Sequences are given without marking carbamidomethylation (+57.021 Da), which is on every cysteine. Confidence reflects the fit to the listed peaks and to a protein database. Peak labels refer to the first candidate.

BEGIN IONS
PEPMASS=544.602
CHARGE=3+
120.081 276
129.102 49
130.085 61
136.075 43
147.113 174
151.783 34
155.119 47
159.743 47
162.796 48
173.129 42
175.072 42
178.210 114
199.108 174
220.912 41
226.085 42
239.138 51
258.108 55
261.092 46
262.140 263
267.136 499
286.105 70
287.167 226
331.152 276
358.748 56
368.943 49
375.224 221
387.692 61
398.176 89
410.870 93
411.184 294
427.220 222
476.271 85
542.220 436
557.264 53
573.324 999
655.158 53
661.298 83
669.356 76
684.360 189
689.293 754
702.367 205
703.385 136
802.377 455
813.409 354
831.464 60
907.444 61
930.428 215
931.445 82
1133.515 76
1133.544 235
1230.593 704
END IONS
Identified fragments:
m/z 120.081: imm F
m/z 129.102: y1-H2O+
m/z 130.085: y1-NH3+
m/z 147.113: y1+
m/z 199.108: int(PT)
m/z 258.108: int(QE)
m/z 262.140: y2+
m/z 287.167: y5++
m/z 375.224: y3+
m/z 411.184: b3+
m/z 427.220: int(PTID)
m/z 476.271: y4+
m/z 542.220: b4+
m/z 573.324: y5+
m/z 661.298: a5+
m/z 684.360: y6-H2O+
m/z 689.293: b5+
m/z 702.367: y6+
m/z 802.377: b6+
m/z 813.409: y7-NH3+
m/z 930.428: b7+
Possible peptides:
#1 CLHMFLQEPTIDK - very high, 99%
Modifications: only the fixed ones
Formula: C72H114N18O21S2
Share of listed intensity explained: 64%
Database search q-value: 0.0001
Precursor neutral mass: 1630.784 Da
Residues whose order the peaks leave open: C1-H3

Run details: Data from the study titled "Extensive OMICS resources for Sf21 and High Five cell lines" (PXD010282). Species in the dataset: Spodoptera frugiperda and Trichoplusia ni. Experimental condition: strain: High Five; material: cells; extract: tryptic peptides, high pH reversed-phase prefractionated; method: MaxQuant Andromeda peak list, HCD FTMS. Protease: trypsin. Charge deconvolution was applied to those fragments whose charge was readable.